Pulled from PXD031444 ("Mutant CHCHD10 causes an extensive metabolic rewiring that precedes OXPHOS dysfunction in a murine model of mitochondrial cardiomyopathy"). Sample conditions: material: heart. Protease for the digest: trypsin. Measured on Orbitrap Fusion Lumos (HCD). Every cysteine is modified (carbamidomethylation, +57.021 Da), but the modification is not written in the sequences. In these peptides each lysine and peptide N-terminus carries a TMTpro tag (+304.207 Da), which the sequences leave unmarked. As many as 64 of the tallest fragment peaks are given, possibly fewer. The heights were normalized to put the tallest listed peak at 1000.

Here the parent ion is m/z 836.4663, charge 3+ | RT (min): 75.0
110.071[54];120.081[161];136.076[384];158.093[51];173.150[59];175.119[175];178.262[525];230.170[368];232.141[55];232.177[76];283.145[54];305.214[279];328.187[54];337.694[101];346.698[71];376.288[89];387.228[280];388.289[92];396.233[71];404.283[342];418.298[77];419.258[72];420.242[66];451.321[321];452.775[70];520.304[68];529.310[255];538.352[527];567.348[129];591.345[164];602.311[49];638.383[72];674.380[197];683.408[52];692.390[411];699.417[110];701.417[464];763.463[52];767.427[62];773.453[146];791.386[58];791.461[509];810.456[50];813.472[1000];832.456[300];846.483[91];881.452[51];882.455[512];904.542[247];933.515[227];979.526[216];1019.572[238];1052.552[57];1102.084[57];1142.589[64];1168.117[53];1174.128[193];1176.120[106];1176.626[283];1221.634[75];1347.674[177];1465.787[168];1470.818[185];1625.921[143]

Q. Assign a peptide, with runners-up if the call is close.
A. VYAEDPYKSFGLPSIGR
Match probability: 99%

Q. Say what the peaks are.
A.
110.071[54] [unassigned];120.081[161] [imm F];136.076[384] [imm Y];158.093[51] [y1-NH3];173.150[59] [unassigned];175.119[175] [y1];178.262[525] [unassigned];230.170[368] [unassigned];232.141[55] [y2];232.177[76] [unassigned];283.145[54] [unassigned];305.214[279] [tag ion];328.187[54] [unassigned];337.694[101] [unassigned];346.698[71] [unassigned];376.288[89] [a1];387.228[280] [unassigned];388.289[92] [unassigned];396.233[71] [unassigned];404.283[342] [b1];418.298[77] [unassigned];419.258[72] [unassigned];420.242[66] [unassigned];451.321[321] [unassigned];452.775[70] [unassigned];520.304[68] [unassigned];529.310[255] [y5];538.352[527] [unassigned];567.348[129] [b2];591.345[164] [unassigned];602.311[49] [unassigned];638.383[72] [b3];674.380[197] [unassigned];683.408[52] [y10^2];692.390[411] [unassigned];699.417[110] [y7];701.417[464] [unassigned];763.463[52] [unassigned];767.427[62] [b4];773.453[146] [unassigned];791.386[58] [unassigned];791.461[509] [unassigned];810.456[50] [unassigned];813.472[1000] [y12^2];832.456[300] [unassigned];846.483[91] [y8];881.452[51] [unassigned];882.455[512] [b5];904.542[247] [unassigned];933.515[227] [y9];979.526[216] [unassigned];1019.572[238] [unassigned];1052.552[57] [y16^2];1102.084[57] [unassigned];1142.589[64] [unassigned];1168.117[53] [unassigned];1174.128[193] [unassigned];1176.120[106] [unassigned];1176.626[283] [unassigned];1221.634[75] [unassigned];1347.674[177] [unassigned];1465.787[168] [unassigned];1470.818[185] [unassigned];1625.921[143] [y12]